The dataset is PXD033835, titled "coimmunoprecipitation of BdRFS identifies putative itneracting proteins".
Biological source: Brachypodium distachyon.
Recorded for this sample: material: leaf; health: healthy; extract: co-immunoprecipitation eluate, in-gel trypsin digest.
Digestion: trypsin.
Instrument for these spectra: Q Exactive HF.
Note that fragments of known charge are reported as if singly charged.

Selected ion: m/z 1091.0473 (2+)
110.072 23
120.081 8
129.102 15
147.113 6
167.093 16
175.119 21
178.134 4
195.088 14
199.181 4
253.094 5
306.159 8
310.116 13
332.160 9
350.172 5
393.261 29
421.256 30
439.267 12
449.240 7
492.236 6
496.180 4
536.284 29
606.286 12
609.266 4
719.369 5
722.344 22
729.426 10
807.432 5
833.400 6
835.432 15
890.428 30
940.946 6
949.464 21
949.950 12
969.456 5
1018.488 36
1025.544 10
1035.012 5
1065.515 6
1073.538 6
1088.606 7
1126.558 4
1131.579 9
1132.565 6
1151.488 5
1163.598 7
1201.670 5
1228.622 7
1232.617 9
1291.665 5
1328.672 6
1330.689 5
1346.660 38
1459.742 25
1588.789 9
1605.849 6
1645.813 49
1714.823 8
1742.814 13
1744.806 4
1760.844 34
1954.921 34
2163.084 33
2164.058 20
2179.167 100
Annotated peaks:
175.119	y1 +R
306.159	y2 +M
492.236	y3 +W
606.286	y4 +N
719.369	y5 +L
833.400	y6 +N
890.428	y7 +G
1018.488	y8 +Q
1131.579	y9 +I
1232.617	y10 +T
1346.660	y11 +N
1459.742	y12 +I
1588.789	y13 +E
1645.813	y14 +G
1760.844	y15 +N[Deamidated]
1954.921	y17 +GH
421.256	b4
536.284	b5 +N[Deamidated]
722.344	b7 +GE
835.432	b8 +I
949.464	b9 +N
1163.598	b11 +TI
1291.665	b12 +Q
1328.672	y11-H2O
1742.814	y15-H2O
940.946	y16-NH3²⁺
969.456	y17-NH3²⁺
1330.689	b13-H2O
199.181	a2
393.261	a4
807.432	a8
167.093	GH-CO internal
195.088	GH internal
253.094	HN[Deamidated] internal
310.116	GHN[Deamidated] internal
110.072	imm(H)
Sequences that fit: {"LLGHN[Deamidated]GEINTIQGNLNWMR": "99%"}
PTMs: deamidation on N5 | Elemental formula: C94H149N29O29S | Theoretical neutral mass: 2180.0797 Da | Mass error: +0.2 ppm | Intensity explained: 65% | Bond coverage: 16 of 18 | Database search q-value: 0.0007 | Species: Brachypodium distachyon | Measured neutral mass: 2180.080 Da